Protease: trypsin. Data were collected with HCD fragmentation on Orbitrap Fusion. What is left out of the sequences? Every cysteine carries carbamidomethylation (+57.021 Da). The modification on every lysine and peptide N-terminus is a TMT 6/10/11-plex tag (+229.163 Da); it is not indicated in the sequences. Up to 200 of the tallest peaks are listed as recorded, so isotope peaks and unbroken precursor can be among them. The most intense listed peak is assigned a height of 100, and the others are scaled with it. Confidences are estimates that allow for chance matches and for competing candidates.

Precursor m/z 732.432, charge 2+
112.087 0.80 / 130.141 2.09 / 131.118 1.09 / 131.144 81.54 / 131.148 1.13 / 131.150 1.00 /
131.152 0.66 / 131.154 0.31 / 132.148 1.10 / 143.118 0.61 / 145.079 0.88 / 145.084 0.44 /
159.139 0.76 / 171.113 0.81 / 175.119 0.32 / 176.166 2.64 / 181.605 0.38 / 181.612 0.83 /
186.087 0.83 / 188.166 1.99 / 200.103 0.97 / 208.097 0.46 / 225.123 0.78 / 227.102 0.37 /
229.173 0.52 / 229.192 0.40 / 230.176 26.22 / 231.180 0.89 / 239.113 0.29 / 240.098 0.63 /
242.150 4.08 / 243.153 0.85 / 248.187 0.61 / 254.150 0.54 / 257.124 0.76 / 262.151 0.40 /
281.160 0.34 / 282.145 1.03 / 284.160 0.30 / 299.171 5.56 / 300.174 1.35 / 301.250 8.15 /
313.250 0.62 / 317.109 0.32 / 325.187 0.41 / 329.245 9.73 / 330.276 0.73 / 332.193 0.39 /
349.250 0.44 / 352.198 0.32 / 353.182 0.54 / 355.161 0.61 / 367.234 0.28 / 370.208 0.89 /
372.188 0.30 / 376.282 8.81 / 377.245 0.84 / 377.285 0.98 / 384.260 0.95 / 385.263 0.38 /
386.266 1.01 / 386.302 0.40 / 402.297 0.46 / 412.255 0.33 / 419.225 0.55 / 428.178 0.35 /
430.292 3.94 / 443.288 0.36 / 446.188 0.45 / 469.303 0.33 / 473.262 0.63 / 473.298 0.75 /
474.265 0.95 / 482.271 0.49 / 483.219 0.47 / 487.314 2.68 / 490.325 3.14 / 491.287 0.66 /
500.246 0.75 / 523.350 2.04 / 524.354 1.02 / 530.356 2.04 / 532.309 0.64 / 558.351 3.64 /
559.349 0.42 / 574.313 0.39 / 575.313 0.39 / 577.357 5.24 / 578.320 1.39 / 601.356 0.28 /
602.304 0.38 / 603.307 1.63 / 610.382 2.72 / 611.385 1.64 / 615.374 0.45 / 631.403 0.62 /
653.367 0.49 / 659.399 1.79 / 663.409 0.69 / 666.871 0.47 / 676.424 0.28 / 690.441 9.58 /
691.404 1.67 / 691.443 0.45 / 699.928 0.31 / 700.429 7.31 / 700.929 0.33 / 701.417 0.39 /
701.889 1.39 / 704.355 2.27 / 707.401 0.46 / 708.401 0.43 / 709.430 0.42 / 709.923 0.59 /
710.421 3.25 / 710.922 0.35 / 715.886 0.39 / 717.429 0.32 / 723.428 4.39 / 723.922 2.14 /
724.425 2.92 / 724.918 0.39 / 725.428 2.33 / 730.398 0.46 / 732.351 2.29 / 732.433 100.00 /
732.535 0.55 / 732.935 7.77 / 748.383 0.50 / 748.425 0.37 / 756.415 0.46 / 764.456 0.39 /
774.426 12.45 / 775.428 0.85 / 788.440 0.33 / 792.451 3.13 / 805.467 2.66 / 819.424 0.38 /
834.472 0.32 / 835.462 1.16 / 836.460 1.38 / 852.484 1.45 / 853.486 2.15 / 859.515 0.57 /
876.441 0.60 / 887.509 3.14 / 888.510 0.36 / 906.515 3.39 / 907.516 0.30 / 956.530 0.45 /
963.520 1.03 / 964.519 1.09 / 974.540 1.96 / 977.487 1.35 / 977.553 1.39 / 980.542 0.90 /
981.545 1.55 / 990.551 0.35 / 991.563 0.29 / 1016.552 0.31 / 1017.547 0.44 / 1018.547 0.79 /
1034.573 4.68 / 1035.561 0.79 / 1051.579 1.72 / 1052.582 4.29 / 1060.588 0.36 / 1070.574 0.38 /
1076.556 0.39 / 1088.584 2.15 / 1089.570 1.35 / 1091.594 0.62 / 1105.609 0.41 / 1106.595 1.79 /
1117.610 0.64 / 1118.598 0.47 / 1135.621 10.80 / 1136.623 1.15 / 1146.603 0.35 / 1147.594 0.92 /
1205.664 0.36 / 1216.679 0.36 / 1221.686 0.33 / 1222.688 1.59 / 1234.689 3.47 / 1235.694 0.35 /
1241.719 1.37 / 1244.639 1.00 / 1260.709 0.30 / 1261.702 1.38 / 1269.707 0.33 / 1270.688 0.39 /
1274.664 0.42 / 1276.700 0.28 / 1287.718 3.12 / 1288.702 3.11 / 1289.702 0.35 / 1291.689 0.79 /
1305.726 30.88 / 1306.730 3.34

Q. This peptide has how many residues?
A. The peptide has 10 residues.

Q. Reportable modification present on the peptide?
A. No modifications to list.

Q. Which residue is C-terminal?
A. K, that is, lysine.

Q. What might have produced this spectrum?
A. VTGATDLSNK
Assignment confidence: very high

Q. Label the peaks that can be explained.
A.
732.433,precursor²⁺
131.144,tag reporter
774.426,b6
1135.621,y9
329.245,b1
690.441,y4
376.282,y1
301.250,a1
732.935,precursor²⁺ iso1
577.357,y3
1034.573,y8
723.428,precursor-H2O²⁺
430.292,b2
558.351,b4
906.515,y6
490.325,y2
887.509,b7
487.314,b3
805.467,y5
1088.584,b9
130.141,tag reporter
530.356,a4
974.540,b8
659.399,b5
977.553,y7
1136.623,y9 iso1
131.148,tag reporter
131.150,tag reporter
377.285,y1 iso1
775.428,b6 iso1
473.298,y2-NH3
131.152,tag reporter
1117.610,y9-H2O
631.403,a5
859.515,a7
1118.598,y9-NH3
402.297,a2
756.415,b6-H2O
956.530,b8-H2O
691.443,y4 iso1
1017.547,y8-NH3
559.349,b4 iso1
1070.574,b9-H2O
1060.588,a9
888.510,b7 iso1
469.303,b3-H2O
788.440,y5-NH3
1016.552,y8-H2O
907.516,y6 iso1